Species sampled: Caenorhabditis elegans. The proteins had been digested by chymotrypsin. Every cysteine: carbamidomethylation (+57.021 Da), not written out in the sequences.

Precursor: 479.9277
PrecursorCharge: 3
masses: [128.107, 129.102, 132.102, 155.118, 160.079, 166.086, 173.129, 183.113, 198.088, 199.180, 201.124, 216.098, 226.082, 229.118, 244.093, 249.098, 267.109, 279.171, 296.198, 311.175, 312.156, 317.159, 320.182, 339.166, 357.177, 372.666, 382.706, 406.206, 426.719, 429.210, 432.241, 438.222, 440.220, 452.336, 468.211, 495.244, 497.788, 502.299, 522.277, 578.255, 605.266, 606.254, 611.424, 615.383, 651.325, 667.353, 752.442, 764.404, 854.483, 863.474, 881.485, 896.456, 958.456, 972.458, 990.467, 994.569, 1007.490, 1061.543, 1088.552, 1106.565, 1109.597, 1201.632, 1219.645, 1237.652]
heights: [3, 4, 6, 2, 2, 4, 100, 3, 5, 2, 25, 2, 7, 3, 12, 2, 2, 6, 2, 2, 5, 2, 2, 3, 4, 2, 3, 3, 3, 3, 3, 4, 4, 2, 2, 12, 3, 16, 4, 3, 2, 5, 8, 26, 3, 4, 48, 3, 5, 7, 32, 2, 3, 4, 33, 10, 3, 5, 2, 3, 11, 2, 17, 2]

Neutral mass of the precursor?
Take the m/z, subtract 1.00728, multiply what remains by 3, and you get 1436.761 Da.

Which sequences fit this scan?
SLQDIEHIRDVL
Posterior probability: 0.99

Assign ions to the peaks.
132.102 = y_1; 173.129 = a_2; 183.113 = b_2-H2O; 201.124 = b_2; 216.098 = int(QD-CO); 229.118 = int(DI); 244.093 = int(QD); 249.098 = int(EH-H2O); 267.109 = int(EH); 311.175 = b_3-H2O; 312.156 = b_3-NH3; 357.177 = int(LQD); 432.241 = y_7-H2O(2+); 497.788 = y_8(2+); 502.299 = y_4; 522.277 = int(HIRD); 615.383 = y_5; 667.353 = y_11-NH3(2+); 752.442 = y_6; 863.474 = y_7-H2O; 881.485 = y_7; 994.569 = y_8; 1109.597 = y_9; 1219.645 = y_10-H2O; 1237.652 = y_10

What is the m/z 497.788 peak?
At m/z 497.788 the ion is y_8(2+), which denotes the last 8 residues (IEHIRDVL), charge 2+.

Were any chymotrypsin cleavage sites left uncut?
1 left uncut: after L2.

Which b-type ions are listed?
b2.

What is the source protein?
Tyrosine--tRNA ligase (yars-2, H2KZL6), residues 298 to 309.